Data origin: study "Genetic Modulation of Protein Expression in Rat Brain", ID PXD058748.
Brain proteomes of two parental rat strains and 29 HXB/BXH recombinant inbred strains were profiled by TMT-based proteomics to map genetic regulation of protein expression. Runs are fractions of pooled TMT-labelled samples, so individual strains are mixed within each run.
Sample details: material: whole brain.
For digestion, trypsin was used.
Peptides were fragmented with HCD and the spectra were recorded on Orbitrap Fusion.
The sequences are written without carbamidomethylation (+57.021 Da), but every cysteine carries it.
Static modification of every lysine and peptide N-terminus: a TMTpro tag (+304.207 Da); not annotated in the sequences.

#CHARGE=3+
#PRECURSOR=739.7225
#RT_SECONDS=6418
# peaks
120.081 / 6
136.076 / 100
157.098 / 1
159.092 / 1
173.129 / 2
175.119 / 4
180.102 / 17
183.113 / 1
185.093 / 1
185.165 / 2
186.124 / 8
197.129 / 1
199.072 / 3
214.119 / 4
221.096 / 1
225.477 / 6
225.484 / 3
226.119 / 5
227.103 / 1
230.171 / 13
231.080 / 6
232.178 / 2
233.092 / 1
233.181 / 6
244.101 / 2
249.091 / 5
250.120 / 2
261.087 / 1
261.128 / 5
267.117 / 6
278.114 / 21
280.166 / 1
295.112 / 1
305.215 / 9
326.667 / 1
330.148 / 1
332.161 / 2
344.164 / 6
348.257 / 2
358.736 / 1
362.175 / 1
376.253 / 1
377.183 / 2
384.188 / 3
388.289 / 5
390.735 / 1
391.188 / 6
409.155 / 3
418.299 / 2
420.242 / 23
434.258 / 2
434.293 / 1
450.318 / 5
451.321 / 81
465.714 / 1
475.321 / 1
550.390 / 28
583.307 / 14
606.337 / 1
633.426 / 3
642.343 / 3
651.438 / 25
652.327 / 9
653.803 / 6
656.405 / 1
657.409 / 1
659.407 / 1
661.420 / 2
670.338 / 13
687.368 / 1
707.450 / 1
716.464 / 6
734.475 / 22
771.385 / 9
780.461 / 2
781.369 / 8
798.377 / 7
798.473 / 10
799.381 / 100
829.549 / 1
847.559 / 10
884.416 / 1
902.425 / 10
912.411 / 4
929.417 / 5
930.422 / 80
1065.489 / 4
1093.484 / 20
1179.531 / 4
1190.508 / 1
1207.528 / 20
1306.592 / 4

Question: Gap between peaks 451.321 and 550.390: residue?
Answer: The gap comes to 99.069. The residue that fits is valine (V), residue mass 99.068.

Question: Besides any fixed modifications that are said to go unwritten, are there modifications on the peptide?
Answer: Yes. To be listed: oxidation on M10.

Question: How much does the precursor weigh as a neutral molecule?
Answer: 2216.146 Da, which is the difference m/z − 1.00728 multiplied by 3.

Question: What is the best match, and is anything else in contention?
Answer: DYSEMYNVIM[+15.9949]TVK
ID confidence: firm
Other possibilities: none

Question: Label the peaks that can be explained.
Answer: 136.076 (immonium Y) | 186.124 (NV-CO internal) | 214.119 (NV internal) | 221.096 (M[+15.9949]T-CO internal) | 231.080 (M[+15.9949]T-H2O internal) | 249.091 (M[+15.9949]T internal) | 250.120 (YN-CO internal) | 261.128 (IM[+15.9949] internal) | 267.117 (MY-CO internal) | 278.114 (YN internal) | 295.112 (MY internal) | 305.215 (cleaved tag) | 344.164 (IM[+15.9949]T-H2O internal) | 362.175 (IM[+15.9949]T internal) | 377.183 (YNV internal) | 390.735 (y4-H2O^2) | 409.155 (MYN internal) | 420.242 (b1) | 434.293 (y1-NH3) | 451.321 (y1) | 550.390 (y2) | 583.307 (b2) | 633.426 (y3-H2O) | 642.343 (a3) | 651.438 (y3) | 652.327 (b3-H2O) | 670.338 (b3) | 734.475 (y4-CH4SO) | 771.385 (a4) | 780.461 (y4-H2O) | 781.369 (b4-H2O) | 798.473 (y4) | 799.381 (b4) | 847.559 (y5-CH4SO) | 902.425 (a5) | 912.411 (b5-H2O) | 930.422 (b5) | 1065.489 (a6) | 1093.484 (b6) | 1179.531 (a7) | 1190.508 (b7-NH3) | 1207.528 (b7) | 1306.592 (b8)

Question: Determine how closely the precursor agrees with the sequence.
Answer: The mass error is +4.6 ppm, as the calculated m/z is 739.7191.